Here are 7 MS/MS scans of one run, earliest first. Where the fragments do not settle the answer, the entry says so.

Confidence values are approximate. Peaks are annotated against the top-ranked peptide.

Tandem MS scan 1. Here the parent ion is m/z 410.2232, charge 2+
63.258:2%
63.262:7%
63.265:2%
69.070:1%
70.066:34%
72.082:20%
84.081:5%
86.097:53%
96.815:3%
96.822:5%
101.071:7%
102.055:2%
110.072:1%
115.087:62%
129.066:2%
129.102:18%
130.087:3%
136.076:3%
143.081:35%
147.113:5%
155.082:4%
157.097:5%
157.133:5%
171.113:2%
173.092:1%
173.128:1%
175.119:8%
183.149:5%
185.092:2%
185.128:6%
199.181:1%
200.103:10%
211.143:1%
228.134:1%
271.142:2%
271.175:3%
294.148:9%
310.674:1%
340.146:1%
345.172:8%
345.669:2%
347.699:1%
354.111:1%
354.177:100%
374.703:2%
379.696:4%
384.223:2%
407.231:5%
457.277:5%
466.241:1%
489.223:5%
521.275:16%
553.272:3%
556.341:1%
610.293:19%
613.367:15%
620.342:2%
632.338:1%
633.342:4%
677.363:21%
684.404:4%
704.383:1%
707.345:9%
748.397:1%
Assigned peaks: 115.087 -> a2, 86.097 -> immonium L/I, 143.081 -> b2, 677.363 -> y6, 72.082 -> immonium V, 129.102 -> y1-H2O, 521.275 -> y4, 613.367 -> y6-CH4SO, 200.103 -> b3, 294.148 -> y2, 101.071 -> int AG-CO, 407.231 -> y3, 147.113 -> y1, 157.097 -> int GV, 457.277 -> y4-CH4SO, 84.081 -> immonium K-NH3, 684.404 -> y7-CH4SO, 130.087 -> y1-NH3, 271.142 -> int GVN, 129.066 -> int AG, 374.703 -> y7 2+, 384.223 -> int GVNL, 620.342 -> y5, 310.674 -> y5 2+, 556.341 -> y5-CH4SO, 748.397 -> y7, 228.134 -> int NL
Putative peptide: AAGVNLM(+15.99)K - near certain, 99%

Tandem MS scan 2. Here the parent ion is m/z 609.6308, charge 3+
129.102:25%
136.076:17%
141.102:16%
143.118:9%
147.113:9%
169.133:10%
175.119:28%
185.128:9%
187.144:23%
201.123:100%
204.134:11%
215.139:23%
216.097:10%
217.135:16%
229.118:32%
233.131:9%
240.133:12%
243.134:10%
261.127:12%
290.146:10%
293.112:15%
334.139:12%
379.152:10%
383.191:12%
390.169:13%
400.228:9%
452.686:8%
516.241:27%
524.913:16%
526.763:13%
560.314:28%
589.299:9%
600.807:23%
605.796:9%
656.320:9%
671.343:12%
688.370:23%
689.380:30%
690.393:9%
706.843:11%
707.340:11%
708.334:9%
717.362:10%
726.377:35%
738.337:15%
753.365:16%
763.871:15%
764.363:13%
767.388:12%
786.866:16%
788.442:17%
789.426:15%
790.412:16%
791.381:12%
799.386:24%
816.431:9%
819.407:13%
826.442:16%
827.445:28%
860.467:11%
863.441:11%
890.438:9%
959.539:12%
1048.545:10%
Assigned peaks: 201.123 -> a2, 726.377 -> y6, 229.118 -> b2, 175.119 -> y1, 516.241 -> y4, 799.386 -> y14 2+, 763.871 -> y13 2+, 767.388 -> y14-CH4SO 2+, 707.340 -> y12 2+ isotope, 863.441 -> y7, 706.843 -> y12 2+, 290.146 -> y2, 656.320 -> y11 2+, 605.796 -> y10 2+
Putative peptide: DIANTTTVM(+15.99)HPIPEDR as its M+1 isotope - near certain, 99%

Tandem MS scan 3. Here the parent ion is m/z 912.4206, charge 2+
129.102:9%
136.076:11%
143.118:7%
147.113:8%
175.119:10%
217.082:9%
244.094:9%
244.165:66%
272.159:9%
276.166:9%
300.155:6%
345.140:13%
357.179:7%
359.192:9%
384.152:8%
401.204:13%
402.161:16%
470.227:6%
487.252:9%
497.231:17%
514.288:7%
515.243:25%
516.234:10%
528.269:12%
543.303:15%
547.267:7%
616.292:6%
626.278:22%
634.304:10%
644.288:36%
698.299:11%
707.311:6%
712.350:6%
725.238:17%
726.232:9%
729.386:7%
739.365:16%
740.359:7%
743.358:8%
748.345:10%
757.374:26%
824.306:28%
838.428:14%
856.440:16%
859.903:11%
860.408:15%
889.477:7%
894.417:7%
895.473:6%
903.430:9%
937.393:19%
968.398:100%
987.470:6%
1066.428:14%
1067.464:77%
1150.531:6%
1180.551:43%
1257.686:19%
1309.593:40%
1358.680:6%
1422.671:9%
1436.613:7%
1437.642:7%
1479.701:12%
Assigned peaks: 968.398 -> y9, 1067.464 -> y10, 244.165 -> y2, 1180.551 -> y11, 1309.593 -> y12, 644.288 -> b7, 757.374 -> b8, 515.243 -> b6, 626.278 -> b7-H2O, 497.231 -> b6-H2O, 856.440 -> b9, 402.161 -> b5, 739.365 -> b8-H2O, 838.428 -> b9-H2O, 345.140 -> b4, 401.204 -> int TGLE, 1479.701 -> y14, 634.304 -> y6, 748.345 -> y7, 244.094 -> b3, 487.252 -> a6, 1422.671 -> y13, 272.159 -> int TGL, 217.082 -> int DT, 359.192 -> y3, 129.102 -> y1-H2O, 147.113 -> y1, 384.152 -> b5-H2O, 740.359 -> y14 2+, 547.267 -> y5, 616.292 -> y6-H2O, 300.155 -> int GLE
Putative peptide: GADTGLEIVGM(+31.99)NSTSDPK - very likely, 90%

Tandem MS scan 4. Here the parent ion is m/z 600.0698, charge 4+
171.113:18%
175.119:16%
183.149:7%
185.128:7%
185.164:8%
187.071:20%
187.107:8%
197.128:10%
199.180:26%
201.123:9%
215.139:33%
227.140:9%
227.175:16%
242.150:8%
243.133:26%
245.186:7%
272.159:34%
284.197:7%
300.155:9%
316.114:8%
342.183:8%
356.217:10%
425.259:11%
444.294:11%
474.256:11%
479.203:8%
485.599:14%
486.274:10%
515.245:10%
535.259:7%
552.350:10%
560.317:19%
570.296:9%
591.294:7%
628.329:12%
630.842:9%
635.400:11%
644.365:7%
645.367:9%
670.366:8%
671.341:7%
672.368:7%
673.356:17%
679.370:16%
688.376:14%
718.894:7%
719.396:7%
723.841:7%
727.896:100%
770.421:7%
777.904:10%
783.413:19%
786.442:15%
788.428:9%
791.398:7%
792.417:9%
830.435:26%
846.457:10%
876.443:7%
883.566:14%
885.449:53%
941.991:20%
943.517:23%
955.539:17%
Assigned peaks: 727.896 -> y13 2+, 885.449 -> y16 2+, 272.159 -> b3, 215.139 -> int LE-CO, 199.180 -> int LL-CO, 243.133 -> int LE, 941.991 -> y17 2+, 187.071 -> int GE, 783.413 -> y14-H2O 2+, 171.113 -> int LG, 673.356 -> y6, 175.119 -> y1, 227.175 -> int LL, 679.370 -> y12 2+, 786.442 -> y7, 485.599 -> y13 3+, 628.329 -> y17 3+, 444.294 -> y4, 356.217 -> int LLE, 630.842 -> y11 2+, 300.155 -> int ELG, 792.417 -> y14 2+, 316.114 -> int GEE, 670.366 -> y12-H2O 2+, 185.128 -> int AL, 719.396 -> y13-H2O 2+ isotope, 671.341 -> y18 3+, 718.894 -> y13-H2O 2+, 876.443 -> y16-H2O 2+
Putative peptide: SALLELGEEPPHTHVLNDLVGR as its M+1 isotope - near certain, 99%

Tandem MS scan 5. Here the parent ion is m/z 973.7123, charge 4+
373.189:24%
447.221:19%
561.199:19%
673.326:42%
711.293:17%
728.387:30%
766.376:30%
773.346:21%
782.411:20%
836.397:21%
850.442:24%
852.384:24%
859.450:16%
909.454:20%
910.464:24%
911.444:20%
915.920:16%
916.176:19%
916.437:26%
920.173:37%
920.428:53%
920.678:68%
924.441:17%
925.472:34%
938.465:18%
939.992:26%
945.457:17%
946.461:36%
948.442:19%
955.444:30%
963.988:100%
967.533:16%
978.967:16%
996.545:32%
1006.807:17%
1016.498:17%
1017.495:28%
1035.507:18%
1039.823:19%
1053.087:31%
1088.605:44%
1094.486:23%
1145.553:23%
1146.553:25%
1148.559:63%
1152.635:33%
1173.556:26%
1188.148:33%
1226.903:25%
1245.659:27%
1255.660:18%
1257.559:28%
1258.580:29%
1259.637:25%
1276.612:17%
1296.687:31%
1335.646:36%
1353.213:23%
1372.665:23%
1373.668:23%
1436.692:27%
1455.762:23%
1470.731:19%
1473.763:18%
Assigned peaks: 920.678 -> y33 4+ 2nd isotope, 1148.559 -> y20 2+, 920.428 -> y33 4+ isotope, 920.173 -> y33 4+, 925.472 -> y8, 373.189 -> b3, 852.384 -> y15-NH3 2+, 773.346 -> b7, 948.442 -> y34 4+, 1039.823 -> y28 3+, 1035.507 -> y18 2+, 1006.807 -> y27 3+, 978.967 -> y17 2+
Putative peptide: VIC(+57.02)N(+0.98)GEVVM(+15.99)TTGSTQPEIHVDVWSGNHPFFTGTQK as its M+2 isotope - toss-up, 60%; alternatively none of these - toss-up, 40%

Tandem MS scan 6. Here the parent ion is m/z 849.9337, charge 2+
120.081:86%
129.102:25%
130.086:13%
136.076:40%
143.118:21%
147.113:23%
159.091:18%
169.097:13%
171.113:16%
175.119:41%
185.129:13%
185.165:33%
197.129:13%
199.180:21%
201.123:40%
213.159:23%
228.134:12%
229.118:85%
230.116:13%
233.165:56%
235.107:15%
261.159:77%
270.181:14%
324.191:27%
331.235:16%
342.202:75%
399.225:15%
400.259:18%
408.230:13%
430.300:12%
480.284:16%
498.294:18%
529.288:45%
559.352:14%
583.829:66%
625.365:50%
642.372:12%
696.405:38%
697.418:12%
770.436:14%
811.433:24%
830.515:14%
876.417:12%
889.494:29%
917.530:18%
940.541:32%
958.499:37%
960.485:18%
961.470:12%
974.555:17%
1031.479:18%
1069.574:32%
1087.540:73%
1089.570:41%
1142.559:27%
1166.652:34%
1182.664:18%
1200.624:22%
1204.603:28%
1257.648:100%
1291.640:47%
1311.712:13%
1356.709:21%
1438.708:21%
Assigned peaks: 120.081 -> immonium F, 261.159 -> b2, 233.165 -> a2, 1291.640 -> y13, 1089.570 -> y11, 1204.603 -> y12, 129.102 -> y1-H2O, 147.113 -> y1, 1438.708 -> y14, 917.530 -> y9, 974.555 -> y10, 331.235 -> y3, 399.225 -> int AVEV, 559.352 -> y5, 130.086 -> y1-NH3, 408.230 -> b3, 430.300 -> y4
Putative peptide: LFFSDN(+0.98)GSTAVEVALK - near certain, 99%

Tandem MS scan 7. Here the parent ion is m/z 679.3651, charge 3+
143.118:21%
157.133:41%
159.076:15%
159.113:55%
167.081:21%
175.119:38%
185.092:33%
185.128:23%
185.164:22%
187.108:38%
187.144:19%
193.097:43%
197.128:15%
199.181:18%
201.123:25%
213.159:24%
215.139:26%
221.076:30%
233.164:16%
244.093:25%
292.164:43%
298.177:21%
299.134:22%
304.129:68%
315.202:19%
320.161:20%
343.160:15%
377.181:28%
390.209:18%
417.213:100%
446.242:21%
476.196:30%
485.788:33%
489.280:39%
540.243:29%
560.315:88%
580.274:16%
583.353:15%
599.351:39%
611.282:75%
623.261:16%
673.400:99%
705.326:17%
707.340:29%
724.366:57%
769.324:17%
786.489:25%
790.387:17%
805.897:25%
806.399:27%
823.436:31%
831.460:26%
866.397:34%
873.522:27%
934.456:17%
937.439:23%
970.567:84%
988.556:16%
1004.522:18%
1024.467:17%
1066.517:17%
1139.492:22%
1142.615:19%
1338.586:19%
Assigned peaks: 673.400 -> y6, 560.315 -> y5, 970.567 -> y9, 611.282 -> b5, 724.366 -> b6, 292.164 -> a2, 193.097 -> a1, 157.133 -> int AL-CO, 489.280 -> y4, 175.119 -> y1, 485.788 -> y9 2+, 185.092 -> int PS, 823.436 -> b7, 540.243 -> b4, 377.181 -> b3, 873.522 -> y8, 786.489 -> y7, 244.093 -> int AGD, 201.123 -> int SI, 213.159 -> int LV, 185.128 -> int AL, 185.164 -> int LV-CO, 298.177 -> int PSI, 167.081 -> int PS-H2O, 320.161 -> b2, 1142.615 -> y11, 390.209 -> y3, 1066.517 -> b10, 343.160 -> int VAGD
Putative peptide: (+57.02)-YVGYALVAGDPSILAVNTR - likely, 65%; alternatively none of these - long shot, 35%

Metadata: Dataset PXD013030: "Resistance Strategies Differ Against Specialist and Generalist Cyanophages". Proteins extracted in 2% SDC with sonication, reduced, alkylated and digested twice with trypsin, desalted on C18 tips; label-free reverse-phase nanoLC (180 min gradient) on a Q Exactive Plus, positive mode, top-10 HCD. The sample: organism: Synechococcus; treatment: uninfected. The peptides come from proteins digested with trypsin. The spectra were recorded with HCD fragmentation.